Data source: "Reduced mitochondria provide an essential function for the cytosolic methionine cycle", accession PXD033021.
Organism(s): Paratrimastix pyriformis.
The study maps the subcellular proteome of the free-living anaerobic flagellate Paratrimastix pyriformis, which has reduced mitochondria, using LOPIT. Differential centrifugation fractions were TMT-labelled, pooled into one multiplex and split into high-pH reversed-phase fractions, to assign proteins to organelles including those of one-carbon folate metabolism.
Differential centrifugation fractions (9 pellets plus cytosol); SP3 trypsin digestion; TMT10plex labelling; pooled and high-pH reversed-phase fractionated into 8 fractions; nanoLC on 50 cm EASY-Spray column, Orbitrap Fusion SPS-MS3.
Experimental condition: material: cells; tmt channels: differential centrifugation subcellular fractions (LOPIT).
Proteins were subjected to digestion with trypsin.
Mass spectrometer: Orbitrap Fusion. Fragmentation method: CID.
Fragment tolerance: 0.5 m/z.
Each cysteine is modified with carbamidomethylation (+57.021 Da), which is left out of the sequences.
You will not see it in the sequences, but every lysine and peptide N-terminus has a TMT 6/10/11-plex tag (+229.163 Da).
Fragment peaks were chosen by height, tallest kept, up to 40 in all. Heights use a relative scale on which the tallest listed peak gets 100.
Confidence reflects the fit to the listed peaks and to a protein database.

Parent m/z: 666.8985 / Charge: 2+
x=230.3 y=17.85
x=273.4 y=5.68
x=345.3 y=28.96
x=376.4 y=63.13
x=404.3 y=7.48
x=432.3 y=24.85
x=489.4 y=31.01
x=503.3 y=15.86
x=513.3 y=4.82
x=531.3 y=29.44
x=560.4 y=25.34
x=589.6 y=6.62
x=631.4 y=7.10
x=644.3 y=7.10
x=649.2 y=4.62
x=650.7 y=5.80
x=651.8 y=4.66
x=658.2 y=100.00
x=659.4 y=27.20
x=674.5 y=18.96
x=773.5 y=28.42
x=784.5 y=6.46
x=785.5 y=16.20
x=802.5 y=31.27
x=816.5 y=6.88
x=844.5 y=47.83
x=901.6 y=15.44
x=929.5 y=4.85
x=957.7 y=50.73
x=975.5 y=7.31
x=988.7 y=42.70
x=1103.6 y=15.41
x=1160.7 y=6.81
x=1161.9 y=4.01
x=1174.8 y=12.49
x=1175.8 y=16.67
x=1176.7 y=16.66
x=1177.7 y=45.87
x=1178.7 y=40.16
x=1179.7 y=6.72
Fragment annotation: 376.4 [y1 +K], 489.4 [y2 +I], 560.4 [y3 +A], 674.5 [y4 +N], 802.5 [y5 +Q], 901.6 [y6 +V], 988.7 [y7 +S], 345.3 [b1 +D], 432.3 [b2 +S], 531.3 [b3 +V], 773.5 [b5 +QN], 844.5 [b6 +A], 957.7 [b7 +I], 784.5 [y5-H2O], 785.5 [y5-NH3], 513.3 [b3-H2O], 404.3 [a2], 503.3 [a3], 631.4 [a4], 816.5 [a6], 929.5 [a7], 658.2 [p-H2O^2]
ID: DSVQNAIK
Confidence: 99%
Modifications: only the fixed ones | Elemental formula: C52[13C]8H103N13[15N]2O18 | Theoretical neutral mass: 1331.7815 Da | Precursor mass error: +0.7 ppm | Share of listed intensity explained: 71% | Backbone bonds with an ion: 7 of 7 | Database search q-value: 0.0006 | Source protein: RNA recognition motif protein (PAPYR_944, A0ABQ8UX42) | Protein's organism: Paratrimastix pyriformis | Precursor neutral mass: 1331.782 Da | Order not shown by the fragments: none